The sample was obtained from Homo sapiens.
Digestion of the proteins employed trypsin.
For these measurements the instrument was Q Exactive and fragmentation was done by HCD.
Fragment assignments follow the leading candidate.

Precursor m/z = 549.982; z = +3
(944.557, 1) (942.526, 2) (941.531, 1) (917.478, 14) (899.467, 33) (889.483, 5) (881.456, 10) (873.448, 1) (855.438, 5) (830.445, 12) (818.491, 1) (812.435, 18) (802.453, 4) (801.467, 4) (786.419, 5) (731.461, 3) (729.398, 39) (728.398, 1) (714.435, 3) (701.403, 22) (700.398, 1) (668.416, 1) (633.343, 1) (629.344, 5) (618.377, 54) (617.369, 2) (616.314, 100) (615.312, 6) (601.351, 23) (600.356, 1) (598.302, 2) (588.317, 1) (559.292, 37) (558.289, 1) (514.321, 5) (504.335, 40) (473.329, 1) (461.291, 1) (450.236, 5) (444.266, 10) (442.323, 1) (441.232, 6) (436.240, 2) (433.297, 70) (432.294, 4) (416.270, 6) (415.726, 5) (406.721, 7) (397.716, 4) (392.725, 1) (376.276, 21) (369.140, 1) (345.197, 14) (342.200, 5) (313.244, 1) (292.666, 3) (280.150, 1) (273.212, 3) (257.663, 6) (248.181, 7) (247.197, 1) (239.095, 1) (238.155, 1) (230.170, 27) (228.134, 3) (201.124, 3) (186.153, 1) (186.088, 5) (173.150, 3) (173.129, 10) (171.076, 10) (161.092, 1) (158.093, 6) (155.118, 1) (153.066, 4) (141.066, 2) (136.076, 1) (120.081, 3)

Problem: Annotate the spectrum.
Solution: 376.276 -> y1 +K(+229.16); 433.297 -> y2 +G; 504.335 -> y3 +A; 618.377 -> y4 +N; 731.461 -> y5 +I; 818.491 -> y6 +S; 345.197 -> b1 +(+229.16)-D; 444.266 -> b2 +V; 559.292 -> b3 +D; 616.314 -> b4 +G; 729.398 -> b5 +L; 830.445 -> b6 +T; 917.478 -> b7 +S; 601.351 -> y4-NH3; 714.435 -> y5-NH3; 801.467 -> y6-NH3; 598.302 -> b4-H2O; 812.435 -> b6-H2O; 899.467 -> b7-H2O; 416.270 -> a2; 588.317 -> a4; 701.403 -> a5; 802.453 -> a6; 889.483 -> a7; 158.093 -> int. NA-CO; 173.129 -> int. SI-CO; 186.088 -> int. NA; 201.124 -> int. SI; 228.134 -> int. IN; 230.170 -> cleaved tag

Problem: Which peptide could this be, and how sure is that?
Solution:
1) (+229.16)-DVDGLTSINAGK(+229.16) | 99%

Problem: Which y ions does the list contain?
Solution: y1, y2, y3, y4, y5 and y6.

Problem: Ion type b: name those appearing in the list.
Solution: b1, b2, b3, b4, b5, b6 and b7.

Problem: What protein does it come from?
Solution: C-1-tetrahydrofolate synthase, cytoplasmic (MTHFD1, P11586), residues 123 to 134.